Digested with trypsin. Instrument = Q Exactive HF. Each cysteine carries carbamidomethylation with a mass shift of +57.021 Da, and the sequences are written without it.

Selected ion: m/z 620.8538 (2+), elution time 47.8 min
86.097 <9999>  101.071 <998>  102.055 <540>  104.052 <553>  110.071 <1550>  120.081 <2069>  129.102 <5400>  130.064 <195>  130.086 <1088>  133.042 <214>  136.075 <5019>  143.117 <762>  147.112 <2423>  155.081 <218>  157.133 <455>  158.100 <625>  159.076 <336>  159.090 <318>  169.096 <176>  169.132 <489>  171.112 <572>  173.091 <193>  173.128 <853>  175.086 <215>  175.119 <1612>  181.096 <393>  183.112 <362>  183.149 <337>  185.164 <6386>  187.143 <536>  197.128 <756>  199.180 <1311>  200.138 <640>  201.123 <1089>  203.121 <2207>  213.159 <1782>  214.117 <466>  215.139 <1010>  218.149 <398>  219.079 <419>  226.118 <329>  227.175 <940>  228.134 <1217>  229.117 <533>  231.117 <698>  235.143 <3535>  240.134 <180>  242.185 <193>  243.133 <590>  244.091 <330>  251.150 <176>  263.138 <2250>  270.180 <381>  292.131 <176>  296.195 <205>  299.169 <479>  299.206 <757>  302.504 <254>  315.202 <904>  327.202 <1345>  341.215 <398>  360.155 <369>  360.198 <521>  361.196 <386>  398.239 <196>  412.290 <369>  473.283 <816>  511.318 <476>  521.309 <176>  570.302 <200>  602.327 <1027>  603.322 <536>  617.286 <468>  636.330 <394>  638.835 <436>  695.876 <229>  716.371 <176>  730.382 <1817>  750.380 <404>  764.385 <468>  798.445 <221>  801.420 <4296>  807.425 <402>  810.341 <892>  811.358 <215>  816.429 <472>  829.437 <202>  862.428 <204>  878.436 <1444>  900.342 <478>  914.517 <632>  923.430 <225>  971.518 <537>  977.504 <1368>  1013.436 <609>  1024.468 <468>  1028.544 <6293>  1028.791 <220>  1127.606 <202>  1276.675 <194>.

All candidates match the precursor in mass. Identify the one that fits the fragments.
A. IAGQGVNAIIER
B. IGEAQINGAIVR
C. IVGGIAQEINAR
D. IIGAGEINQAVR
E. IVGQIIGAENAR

C fits best. The b and y ion matches total 2 for A, 3 for B, 13 for C, 5 for D and 10 for E.

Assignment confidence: 0.99
Ions assigned: y1+ at 175.119, y3+ at 360.198, y4+ at 473.283, y5+ at 602.327, y6+ at 730.382, y7+ at 801.420, y9+ at 971.518, y10+ at 1028.544, y11+ at 1127.606, b2+ at 213.159, b3+ at 270.180, b4+ at 327.202, b6+ at 511.318, a2+ at 185.164, a3+ at 242.185, a4+ at 299.206, int(VGG) at 214.117, int(GGI) at 228.134, int(INA) at 299.169, L/I immonium at 86.097, Q immonium at 101.071, E immonium at 102.055
Looks chimeric with: VYVNQDQFVK, 2+, precursor 620.32. Ions: y1+ at 147.112, b2+ at 263.138, y4+ at 521.309, y5+ at 636.330, y7+ at 878.436, y8+ at 977.504